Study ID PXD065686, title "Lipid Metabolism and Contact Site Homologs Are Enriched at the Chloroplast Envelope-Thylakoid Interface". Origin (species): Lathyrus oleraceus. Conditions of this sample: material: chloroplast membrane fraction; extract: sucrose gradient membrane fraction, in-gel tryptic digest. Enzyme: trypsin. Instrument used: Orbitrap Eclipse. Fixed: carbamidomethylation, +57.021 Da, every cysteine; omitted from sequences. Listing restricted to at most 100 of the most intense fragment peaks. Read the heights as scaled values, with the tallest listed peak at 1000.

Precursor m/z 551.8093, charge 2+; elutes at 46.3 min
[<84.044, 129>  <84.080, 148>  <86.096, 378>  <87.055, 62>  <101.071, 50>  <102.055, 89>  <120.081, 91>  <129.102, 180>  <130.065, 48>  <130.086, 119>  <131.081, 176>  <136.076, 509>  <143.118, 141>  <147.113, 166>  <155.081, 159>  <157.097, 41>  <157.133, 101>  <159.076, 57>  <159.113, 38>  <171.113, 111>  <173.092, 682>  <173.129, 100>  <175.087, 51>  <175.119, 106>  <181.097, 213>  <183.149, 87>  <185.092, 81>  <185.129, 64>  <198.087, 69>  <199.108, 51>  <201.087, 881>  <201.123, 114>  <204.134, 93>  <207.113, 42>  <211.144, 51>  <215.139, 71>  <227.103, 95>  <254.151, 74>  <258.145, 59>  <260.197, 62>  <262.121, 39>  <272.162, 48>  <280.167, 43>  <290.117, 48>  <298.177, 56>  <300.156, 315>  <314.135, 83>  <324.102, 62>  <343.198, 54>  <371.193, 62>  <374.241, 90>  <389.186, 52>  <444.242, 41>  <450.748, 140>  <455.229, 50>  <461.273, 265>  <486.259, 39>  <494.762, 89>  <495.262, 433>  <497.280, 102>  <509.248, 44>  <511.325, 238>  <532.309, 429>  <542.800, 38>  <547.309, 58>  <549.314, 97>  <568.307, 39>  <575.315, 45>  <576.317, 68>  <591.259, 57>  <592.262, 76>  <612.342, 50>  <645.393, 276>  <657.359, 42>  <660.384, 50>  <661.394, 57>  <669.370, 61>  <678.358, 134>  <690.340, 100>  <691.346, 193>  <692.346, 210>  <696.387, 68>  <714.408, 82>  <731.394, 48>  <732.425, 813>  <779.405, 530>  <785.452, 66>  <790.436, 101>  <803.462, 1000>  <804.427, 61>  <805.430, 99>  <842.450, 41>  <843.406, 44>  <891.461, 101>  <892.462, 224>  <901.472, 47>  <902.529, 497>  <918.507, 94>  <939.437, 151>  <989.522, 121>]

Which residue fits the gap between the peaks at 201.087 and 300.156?
With a residue mass of 99.068, valine (V) matches the gap of 99.069.

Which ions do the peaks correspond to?
y_1 +K: 147.113
y_2 +L: 260.197
y_3 +N: 374.241
y_4 +S: 461.273
y_5 +A: 532.309
y_6 +L: 645.393
y_7 +S: 732.425
y_8 +A: 803.462
y_9 +V: 902.529
b_2 +AE: 201.087
b_3 +V: 300.156
b_4 +A: 371.193
y_1-18: 129.102
y_1-17: 130.086
y_4-17: 444.242
y_5-17^2: 258.145
y_7-18: 714.408
y_8-18: 785.452
a_2: 173.092
a_3: 272.162
a_4: 343.198
parent-18^2: 542.800
int. AS-28: 131.081
int. VA-28: 143.118
int. LA-28: 157.133
int. AS: 159.076
int. VA: 171.113
int. SL-28: 173.129
int. LA: 185.129
int. SL: 201.123
immonium E-18: 84.044
immonium K-17: 84.080
immonium L/I: 86.096
immonium N: 87.055
immonium E: 102.055

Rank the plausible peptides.
AEVASLASNLK 0.99
Likely co-fragmented peptide: YCTENFLR, 2+, precursor 551.75. Ions: y_1 175.119, b_2 324.102, y_4 549.314, y_5 678.358, y_6 779.405, y_7 939.437